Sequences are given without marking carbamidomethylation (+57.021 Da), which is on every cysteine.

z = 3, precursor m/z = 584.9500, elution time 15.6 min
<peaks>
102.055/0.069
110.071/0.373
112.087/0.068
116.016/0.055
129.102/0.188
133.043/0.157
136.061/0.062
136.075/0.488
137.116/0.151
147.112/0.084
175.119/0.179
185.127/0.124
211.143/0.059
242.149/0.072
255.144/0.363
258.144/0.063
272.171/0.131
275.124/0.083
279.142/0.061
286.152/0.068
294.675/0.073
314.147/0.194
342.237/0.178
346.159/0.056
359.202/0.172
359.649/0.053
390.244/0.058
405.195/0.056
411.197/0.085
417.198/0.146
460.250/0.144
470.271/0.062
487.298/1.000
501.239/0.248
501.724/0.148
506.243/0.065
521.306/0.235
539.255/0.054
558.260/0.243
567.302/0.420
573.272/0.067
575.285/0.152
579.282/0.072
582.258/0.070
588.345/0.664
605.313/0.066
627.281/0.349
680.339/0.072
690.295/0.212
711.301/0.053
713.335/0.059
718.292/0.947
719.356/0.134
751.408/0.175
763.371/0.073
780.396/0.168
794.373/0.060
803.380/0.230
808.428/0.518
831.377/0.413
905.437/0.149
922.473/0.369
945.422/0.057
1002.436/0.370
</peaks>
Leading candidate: RQTN(deam)GCLNGYTPSRK
Estimated probability: 55%
Alternatives: RQ(deam)TNGCLNGYTPSRK [45%]
Protein's organism: Homo sapiens
Labelled peaks (top candidate): {"487.30": "y4", "718.29": "b6", "588.35": "y5", "808.43": "y7", "136.08": "imm. Y", "831.38": "b7", "1002.44": "b9", "922.47": "y8", "501.24": "b4", "558.26": "b5", "803.38": "a7", "690.30": "a6", "129.10": "y1-H2O", "751.41": "y6", "133.04": "imm. C(cam)", "905.44": "y8-NH3", "501.72": "b9(2+)", "147.11": "y1", "294.68": "y5(2+)", "579.28": "p-NH3(3+)", "112.09": "imm. R-NH3", "470.27": "y4-NH3", "390.24": "y3", "945.42": "b8", "359.65": "b6(2+)"}

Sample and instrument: Species: Homo sapiens. Recorded for this sample: strain: HEK293; material: cells; extract: total proteome; method: SILAC labelling; fraction: 03. Digestion enzyme: trypsin. Fragmentation was carried out by HCD.